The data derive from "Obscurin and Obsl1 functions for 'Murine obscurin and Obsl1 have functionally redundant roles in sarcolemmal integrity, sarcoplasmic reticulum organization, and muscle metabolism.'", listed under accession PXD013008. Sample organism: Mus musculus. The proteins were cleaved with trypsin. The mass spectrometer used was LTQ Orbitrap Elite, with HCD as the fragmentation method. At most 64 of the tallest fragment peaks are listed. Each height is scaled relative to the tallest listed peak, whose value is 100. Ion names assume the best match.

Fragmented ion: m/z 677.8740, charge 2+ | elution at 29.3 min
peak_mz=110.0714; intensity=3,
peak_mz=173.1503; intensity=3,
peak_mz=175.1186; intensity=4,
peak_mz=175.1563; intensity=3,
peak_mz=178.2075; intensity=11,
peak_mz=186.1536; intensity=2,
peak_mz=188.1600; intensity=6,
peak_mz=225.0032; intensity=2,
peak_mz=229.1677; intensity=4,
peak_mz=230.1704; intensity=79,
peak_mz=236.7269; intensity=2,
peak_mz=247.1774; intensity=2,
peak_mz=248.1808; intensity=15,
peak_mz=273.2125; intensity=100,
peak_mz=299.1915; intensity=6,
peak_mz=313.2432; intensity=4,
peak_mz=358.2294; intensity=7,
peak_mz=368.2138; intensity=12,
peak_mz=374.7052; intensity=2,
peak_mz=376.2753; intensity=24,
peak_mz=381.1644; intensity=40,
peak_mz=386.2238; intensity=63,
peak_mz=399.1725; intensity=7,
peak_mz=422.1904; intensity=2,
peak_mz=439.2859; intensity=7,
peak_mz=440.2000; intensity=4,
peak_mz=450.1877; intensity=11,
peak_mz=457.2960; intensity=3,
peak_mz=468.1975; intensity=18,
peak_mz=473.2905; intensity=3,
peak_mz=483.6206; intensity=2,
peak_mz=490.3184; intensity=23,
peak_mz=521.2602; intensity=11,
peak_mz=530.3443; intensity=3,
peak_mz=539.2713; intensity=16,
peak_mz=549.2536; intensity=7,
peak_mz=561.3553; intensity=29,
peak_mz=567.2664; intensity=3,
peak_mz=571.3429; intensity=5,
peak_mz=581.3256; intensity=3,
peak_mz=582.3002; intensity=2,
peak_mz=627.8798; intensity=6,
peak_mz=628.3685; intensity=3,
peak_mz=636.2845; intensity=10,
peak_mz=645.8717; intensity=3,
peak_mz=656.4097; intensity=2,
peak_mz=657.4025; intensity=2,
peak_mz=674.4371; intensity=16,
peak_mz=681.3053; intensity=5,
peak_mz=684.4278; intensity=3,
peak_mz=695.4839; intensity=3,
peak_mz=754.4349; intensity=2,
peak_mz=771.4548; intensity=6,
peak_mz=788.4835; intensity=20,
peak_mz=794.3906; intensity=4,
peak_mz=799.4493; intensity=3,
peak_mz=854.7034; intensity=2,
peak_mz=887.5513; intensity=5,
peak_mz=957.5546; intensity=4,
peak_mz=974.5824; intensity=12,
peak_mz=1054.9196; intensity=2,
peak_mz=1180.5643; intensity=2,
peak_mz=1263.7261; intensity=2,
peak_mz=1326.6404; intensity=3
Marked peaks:
* 230.1704 = intact tag
* 376.2753 = y1
* 381.1644 = b1
* 440.2000 = a2
* 450.1877 = b2-H2O
* 468.1975 = b2
* 473.2905 = y2-NH3
* 490.3184 = y2
* 539.2713 = a3
* 549.2536 = b3-H2O
* 561.3553 = y3
* 567.2664 = b3
* 674.4371 = y4
* 681.3053 = b4
* 771.4548 = y5-NH3
* 788.4835 = y5
* 794.3906 = b5
* 887.5513 = y6
* 957.5546 = y7-NH3
* 974.5824 = y7
Candidate: [+229.1629]-C[+47.9847]SVNLANK[+229.1629]
Match confidence: good, 90%
Alternatives: nothing close
Mods: a TMT 6/10/11-plex tag on the N-terminus, trioxidation on C1 and a TMT 6/10/11-plex tag on K8 | Molecular formula: C50[13C]8H101N13[15N]2O19S | Calculated mass: 1353.7328 Da | Intensity explained: 49%